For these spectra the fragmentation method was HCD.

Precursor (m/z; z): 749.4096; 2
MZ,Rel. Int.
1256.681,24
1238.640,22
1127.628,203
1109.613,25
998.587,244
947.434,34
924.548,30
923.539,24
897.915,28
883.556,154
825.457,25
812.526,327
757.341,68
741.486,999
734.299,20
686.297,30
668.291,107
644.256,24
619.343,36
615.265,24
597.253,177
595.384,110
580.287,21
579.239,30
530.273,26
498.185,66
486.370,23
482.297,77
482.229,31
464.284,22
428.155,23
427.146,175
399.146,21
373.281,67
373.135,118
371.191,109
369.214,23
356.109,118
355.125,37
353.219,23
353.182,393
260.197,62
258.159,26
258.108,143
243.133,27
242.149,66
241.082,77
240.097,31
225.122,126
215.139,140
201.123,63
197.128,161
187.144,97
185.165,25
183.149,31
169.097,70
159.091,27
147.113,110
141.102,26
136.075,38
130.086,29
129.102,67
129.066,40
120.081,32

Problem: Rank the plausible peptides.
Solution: EIQEDAAPGTLLIK
Probability correct: 99%
Could also be: none close

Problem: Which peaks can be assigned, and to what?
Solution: 129.102 (y1-H2O); 130.086 (y1-NH3); 141.102 (internal-AP-CO); 147.113 (y1); 169.097 (internal-AP); 215.139 (a2); 225.122 (b2-H2O); 240.097 (internal-QE-H2O); 242.149 (internal-IQ); 243.133 (b2); 258.108 (internal-QE); 260.197 (y2); 353.182 (b3-H2O); 355.125 (internal-QED-H2O); 369.214 (internal-PGTL); 371.191 (b3); 373.135 (internal-QED); 373.281 (y3); 482.229 (b4-H2O); 482.297 (internal-PGTLL); 486.370 (y4); 595.384 (internal-PGTLLI); 597.253 (b5-H2O); 615.265 (b5); 619.343 (y12-H2O²⁺); 668.291 (b6-H2O); 686.297 (b6); 741.486 (y7); 757.341 (b7); 812.526 (y8); 883.556 (y9); 998.587 (y10); 1109.613 (y11-H2O); 1127.628 (y11); 1238.640 (b12)

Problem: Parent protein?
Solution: Protocadherin-12 (PCDH12, Q9NPG4), residues 252 to 265.

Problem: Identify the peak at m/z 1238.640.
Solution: m/z 1238.640 is assigned as b12, that is, the first 12 residues (EIQEDAAPGTLL), charge 1+.

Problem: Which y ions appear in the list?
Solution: y1, y2, y3, y4, y7, y8, y9, y10 and y11.

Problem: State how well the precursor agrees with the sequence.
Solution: m/z calculated: 749.4116. Resulting error: -2.7 ppm.